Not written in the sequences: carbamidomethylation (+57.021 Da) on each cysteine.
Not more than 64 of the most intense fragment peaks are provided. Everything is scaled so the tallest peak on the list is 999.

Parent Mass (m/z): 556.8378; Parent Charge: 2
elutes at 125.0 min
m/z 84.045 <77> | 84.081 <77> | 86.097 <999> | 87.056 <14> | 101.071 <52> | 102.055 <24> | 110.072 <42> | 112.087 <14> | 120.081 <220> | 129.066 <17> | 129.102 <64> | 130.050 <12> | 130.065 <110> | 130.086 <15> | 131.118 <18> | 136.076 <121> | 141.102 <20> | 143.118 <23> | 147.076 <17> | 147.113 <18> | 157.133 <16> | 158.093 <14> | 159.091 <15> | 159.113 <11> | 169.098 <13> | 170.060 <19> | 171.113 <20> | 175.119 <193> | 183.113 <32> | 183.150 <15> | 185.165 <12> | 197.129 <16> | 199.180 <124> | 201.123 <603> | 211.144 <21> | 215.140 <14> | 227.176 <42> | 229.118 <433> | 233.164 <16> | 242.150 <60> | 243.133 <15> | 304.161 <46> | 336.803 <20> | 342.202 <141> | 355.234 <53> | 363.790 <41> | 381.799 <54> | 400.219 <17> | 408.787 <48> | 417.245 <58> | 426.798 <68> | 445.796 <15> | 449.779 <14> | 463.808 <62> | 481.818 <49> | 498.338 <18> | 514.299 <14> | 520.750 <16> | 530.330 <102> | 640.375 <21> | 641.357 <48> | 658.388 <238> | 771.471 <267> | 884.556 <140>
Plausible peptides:
- DLLLQLLER: 99%
Modifications: none
From protein: glycine--tRNA ligase (GLYMA_03G110500, A0A368UIE1)
Location: 441-449
Precursor neutral mass: 1111.661 Da
Order not fixed by the main ion series: D1-L2
Annotation:
m/z 84.045 <77> = immonium E-18 | 84.081 <77> = unassigned | 86.097 <999> = immonium L/I | 87.056 <14> = unassigned | 101.071 <52> = immonium Q | 102.055 <24> = immonium E | 110.072 <42> = unassigned | 112.087 <14> = immonium R-17 | 120.081 <220> = unassigned | 129.066 <17> = unassigned | 129.102 <64> = unassigned | 130.050 <12> = unassigned | 130.065 <110> = unassigned | 130.086 <15> = unassigned | 131.118 <18> = unassigned | 136.076 <121> = unassigned | 141.102 <20> = unassigned | 143.118 <23> = unassigned | 147.076 <17> = unassigned | 147.113 <18> = unassigned | 157.133 <16> = unassigned | 158.093 <14> = y1-17 | 159.091 <15> = unassigned | 159.113 <11> = unassigned | 169.098 <13> = unassigned | 170.060 <19> = unassigned | 171.113 <20> = unassigned | 175.119 <193> = y1 | 183.113 <32> = unassigned | 183.150 <15> = unassigned | 185.165 <12> = unassigned | 197.129 <16> = unassigned | 199.180 <124> = internal LL-28 | 201.123 <603> = a2 | 211.144 <21> = unassigned | 215.140 <14> = internal LE-28 | 227.176 <42> = internal LL | 229.118 <433> = b2 | 233.164 <16> = unassigned | 242.150 <60> = internal LQ | 243.133 <15> = internal LE | 304.161 <46> = y2 | 336.803 <20> = unassigned | 342.202 <141> = b3 | 355.234 <53> = internal LLQ | 363.790 <41> = unassigned | 381.799 <54> = unassigned | 400.219 <17> = y3-17 | 408.787 <48> = unassigned | 417.245 <58> = y3 | 426.798 <68> = unassigned | 445.796 <15> = unassigned | 449.779 <14> = unassigned | 463.808 <62> = unassigned | 481.818 <49> = unassigned | 498.338 <18> = unassigned | 514.299 <14> = unassigned | 520.750 <16> = unassigned | 530.330 <102> = y4 | 640.375 <21> = y5-18 | 641.357 <48> = y5-17 | 658.388 <238> = y5 | 771.471 <267> = y6 | 884.556 <140> = y7

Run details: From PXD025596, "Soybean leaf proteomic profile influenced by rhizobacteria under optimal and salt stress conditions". The sample was taken from Glycine max. Sample details: material: leaf; setting: growth chamber, vermiculite; time: 28 days after planting. The protease here was trypsin. The instrument was Q Exactive HF.